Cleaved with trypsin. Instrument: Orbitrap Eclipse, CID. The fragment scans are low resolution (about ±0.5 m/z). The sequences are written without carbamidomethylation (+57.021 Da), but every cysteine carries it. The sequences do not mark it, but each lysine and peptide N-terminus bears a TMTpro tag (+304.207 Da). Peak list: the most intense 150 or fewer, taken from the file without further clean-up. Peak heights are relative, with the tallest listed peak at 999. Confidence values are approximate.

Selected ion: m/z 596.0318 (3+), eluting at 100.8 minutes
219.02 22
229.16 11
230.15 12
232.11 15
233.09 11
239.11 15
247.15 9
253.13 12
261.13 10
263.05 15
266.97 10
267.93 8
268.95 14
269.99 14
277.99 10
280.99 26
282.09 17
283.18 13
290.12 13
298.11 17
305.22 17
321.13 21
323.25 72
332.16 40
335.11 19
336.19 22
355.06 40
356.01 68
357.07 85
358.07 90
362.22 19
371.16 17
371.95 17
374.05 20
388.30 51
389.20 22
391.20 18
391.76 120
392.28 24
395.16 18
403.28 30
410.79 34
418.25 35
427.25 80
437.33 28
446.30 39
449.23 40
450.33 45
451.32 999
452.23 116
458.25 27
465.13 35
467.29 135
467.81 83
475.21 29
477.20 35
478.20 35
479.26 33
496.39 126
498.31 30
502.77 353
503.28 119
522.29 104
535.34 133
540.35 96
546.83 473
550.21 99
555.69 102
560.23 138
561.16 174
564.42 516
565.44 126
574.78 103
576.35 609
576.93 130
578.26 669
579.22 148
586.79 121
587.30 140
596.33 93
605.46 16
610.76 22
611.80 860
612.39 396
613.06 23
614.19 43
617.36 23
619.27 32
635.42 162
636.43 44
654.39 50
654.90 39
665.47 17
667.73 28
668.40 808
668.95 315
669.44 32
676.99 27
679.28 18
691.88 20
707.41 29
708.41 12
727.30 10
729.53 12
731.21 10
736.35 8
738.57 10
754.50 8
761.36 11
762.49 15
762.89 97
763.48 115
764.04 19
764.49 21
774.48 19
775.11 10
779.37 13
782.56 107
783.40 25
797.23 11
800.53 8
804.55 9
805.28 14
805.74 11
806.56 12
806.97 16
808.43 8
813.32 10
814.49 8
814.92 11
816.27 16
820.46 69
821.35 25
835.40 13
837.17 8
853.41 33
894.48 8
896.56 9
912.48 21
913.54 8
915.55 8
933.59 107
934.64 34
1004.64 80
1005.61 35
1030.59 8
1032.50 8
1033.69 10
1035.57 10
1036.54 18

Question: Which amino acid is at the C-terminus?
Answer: Residue: lysine (K).

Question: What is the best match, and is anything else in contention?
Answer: ISMALLAM(ox)AIK (confident)

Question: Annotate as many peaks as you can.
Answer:
y4^2 391.76
b1 418.25
y5^2 427.25
y1 451.32
y1 M+1 452.23
b6^2 467.29
b7^2 502.77
y7^2 540.35
y2 564.42
y2 M+1 565.44
b8^2 or y8^2 576.35
b9^2 611.80
y3 635.42
b10^2 668.40
b4 707.41
b4 M+1 708.41
y4 782.56
y4 M+1 783.40
b5 820.46
b5 M+1 821.35
y5 853.41
b6 933.59
b6 M+1 934.64
b7 1004.64
b7 M+1 1005.61

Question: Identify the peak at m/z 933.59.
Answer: The peak at m/z 933.59 is b6: the first 6 residues (ISMALL), charge 1+.